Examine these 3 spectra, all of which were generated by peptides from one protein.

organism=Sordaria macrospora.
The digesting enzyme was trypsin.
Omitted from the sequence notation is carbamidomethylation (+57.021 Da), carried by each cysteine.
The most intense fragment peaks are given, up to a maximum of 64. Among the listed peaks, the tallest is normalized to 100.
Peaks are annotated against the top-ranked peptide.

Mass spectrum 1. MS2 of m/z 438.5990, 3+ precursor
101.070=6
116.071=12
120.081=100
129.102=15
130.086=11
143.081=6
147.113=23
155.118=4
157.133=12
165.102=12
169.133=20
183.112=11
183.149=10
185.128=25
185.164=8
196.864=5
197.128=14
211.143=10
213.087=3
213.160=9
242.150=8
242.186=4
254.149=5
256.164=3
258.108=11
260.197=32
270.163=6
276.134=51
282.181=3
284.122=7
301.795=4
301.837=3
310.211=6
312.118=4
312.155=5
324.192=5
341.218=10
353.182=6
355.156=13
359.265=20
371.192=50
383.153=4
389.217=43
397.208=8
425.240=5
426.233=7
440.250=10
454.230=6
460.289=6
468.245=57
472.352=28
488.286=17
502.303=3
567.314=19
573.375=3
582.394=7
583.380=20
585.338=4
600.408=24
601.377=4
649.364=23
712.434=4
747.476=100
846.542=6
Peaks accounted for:
y1 +K: 147.113
y2 +L: 260.197
y3 +V: 359.265
y4 +L: 472.352
y5 +Q: 600.408
y6 +F: 747.476
y7 +V: 846.542
b2 +IA: 185.128
b3 +A: 256.164
b4 +D: 371.192
b5 +P: 468.245
b6 +V: 567.314
y1-H2O: 129.102
y1-NH3: 130.086
y2-H2O: 242.186
y5-NH3: 583.380
b4-H2O: 353.182
a2: 157.133
a5: 440.250
int AA: 143.081
int PV-CO: 169.133
int LV-CO: 185.164
int PV: 197.128
int DP: 213.087
int LV: 213.160
int QL: 242.150
int AAD: 258.108
int FQ: 276.134
int ADP: 284.122
int DPV: 312.155
int QLV: 341.218
int FQL: 389.217
int VFQL: 488.286
int PVFQL: 585.338
imm. Q: 101.070
imm. F: 120.081
Sequences that fit:
#1 IAADPVFQLVLK - 99%

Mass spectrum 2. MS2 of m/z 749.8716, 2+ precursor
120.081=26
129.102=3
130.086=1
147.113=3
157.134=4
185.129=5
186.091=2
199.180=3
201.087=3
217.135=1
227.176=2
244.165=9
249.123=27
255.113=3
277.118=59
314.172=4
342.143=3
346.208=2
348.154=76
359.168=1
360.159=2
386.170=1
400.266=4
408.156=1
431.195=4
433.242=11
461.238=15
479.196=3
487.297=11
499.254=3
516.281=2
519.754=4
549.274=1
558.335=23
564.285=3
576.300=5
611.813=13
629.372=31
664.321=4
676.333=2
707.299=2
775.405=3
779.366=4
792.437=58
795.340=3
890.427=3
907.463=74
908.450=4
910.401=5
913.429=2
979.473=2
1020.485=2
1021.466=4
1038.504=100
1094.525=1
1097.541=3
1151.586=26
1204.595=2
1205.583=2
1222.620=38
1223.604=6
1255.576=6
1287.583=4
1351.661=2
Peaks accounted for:
y1 +K: 147.113
y2 +P: 244.165
y3 +R: 400.266
y4 +S: 487.297
y5 +A: 558.335
y6 +A: 629.372
y7 +Y: 792.437
y8 +D: 907.463
y9 +M: 1038.504
y9 2+: 519.754
y10 +L: 1151.586
y10 2+: 576.300
y11 +A: 1222.620
y11 2+: 611.813
y12 +E: 1351.661
y12 2+: 676.333
b2 +FE: 277.118
b3 +A: 348.154
b4 +L: 461.238
b6 +MD: 707.299
b11: 1255.576
y1-H2O: 129.102
y1-NH3: 130.086
y7-NH3: 775.405
y8-NH3: 890.427
y9-H2O: 1020.485
y9-NH3: 1021.466
y11-NH3: 1205.583
a2: 249.123
a4: 433.242
int AL-CO: 157.134
int AL: 185.129
int EA: 201.087
int EAL: 314.172
int LMD: 360.159
int ALMD: 431.195
imm. F: 120.081
Sequences that fit:
#1 FEALMDYAASRPK - 99%

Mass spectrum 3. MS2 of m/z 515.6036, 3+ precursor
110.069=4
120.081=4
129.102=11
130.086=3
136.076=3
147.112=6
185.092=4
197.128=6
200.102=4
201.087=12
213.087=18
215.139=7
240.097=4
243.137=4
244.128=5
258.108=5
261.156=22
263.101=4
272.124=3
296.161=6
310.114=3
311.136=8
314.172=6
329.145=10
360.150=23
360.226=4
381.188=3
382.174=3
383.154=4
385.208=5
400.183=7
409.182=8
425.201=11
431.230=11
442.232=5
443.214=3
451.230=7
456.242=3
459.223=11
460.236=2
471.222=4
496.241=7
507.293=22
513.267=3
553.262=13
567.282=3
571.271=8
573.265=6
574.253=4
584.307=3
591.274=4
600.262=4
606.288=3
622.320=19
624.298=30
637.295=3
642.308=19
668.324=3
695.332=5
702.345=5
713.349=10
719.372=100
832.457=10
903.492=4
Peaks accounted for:
y1 +K: 147.112
y2 +N: 261.156
y3 +V: 360.226
y4 +F: 507.293
y5 +D: 622.320
y6 +P: 719.372
y7 +L: 832.457
y8 +A: 903.492
b2 +EL: 243.137
b3 +A: 314.172
b4 +E: 443.214
b5 +Q: 571.271
b6 +A: 642.308
b7 +A: 713.349
y1-H2O: 129.102
y1-NH3: 130.086
y2-NH3: 244.128
y6-NH3: 702.345
b3-H2O: 296.161
b4-H2O: 425.201
b5-H2O: 553.262
b6-H2O: 624.298
b7-H2O: 695.332
a2: 215.139
int PD-CO: 185.092
int QA: 200.102
int AE: 201.087
int PD: 213.087
int EQ-H2O: 240.097
int EQ: 258.108
int DF: 263.101
int AEQ-H2O: 311.136
int AEQ: 329.145
int AEQA: 400.183
int LAEQ: 442.232
int PDFV: 459.223
int PDFVN: 573.265
imm. F: 120.081
Sequences that fit:
#1 ELAEQAALPDFVNK - 99%

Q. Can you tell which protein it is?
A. Citrate synthase (SMACR_05990, A0A8S8ZT26).

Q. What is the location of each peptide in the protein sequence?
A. ELAEQAALPDFVNK (140-153), FEALMDYAASRPK (361-373), IAADPVFQLVLK (374-385).

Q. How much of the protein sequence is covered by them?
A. Sequence coverage: 39/470 residues, 8%.